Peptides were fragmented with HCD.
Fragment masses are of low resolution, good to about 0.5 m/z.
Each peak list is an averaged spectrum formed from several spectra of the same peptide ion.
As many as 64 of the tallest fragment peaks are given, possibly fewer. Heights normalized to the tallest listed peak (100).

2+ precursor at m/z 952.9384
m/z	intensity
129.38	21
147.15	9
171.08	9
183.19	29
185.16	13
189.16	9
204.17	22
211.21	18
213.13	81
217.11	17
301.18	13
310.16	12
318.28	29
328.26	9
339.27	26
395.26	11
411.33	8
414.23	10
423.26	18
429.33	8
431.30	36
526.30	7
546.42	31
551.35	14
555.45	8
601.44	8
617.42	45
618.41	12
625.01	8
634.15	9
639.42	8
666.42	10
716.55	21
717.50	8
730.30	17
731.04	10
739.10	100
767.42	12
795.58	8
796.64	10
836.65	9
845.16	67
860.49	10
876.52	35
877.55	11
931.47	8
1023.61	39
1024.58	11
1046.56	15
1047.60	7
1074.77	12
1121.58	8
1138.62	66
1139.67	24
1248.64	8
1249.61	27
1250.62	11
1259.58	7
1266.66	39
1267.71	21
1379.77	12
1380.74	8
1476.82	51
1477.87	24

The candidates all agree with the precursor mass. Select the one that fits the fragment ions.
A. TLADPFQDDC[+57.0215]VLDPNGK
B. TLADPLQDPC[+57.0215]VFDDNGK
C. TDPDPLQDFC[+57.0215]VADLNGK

Answer: C

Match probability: 99%
Explained peaks: y1 147.15 | y2 204.17 | y3 318.28 | y4 431.30 | y5 546.42 | y6 617.42 | y7 716.55 | y8 876.52 | y9 1023.61 | y10 1138.62 | y11 1266.66 | y11²⁺ 634.15 | y12 1379.77 | y13 1476.82 | y13²⁺ 739.10 | y14²⁺ 796.64 | y15²⁺ 845.16 | b2 217.11 | b4 429.33 | b5 526.30 | b6 639.42 | b7 767.42 | y3-NH3 301.18 | y4-NH3 414.23 | y10-NH3 1121.58 | y11-H2O 1248.64 | y11-NH3 1249.61 | y11-H2O²⁺ 625.01 | b4-H2O 411.33 | a2 189.16 | y6+i 618.41 | y7+i 717.50 | y8+i 877.55 | y9+i 1024.58 | y10+i 1139.67 | y11-NH3+i 1250.62 | y11+i 1267.71 | y12+i 1380.74 | y13+i 1477.87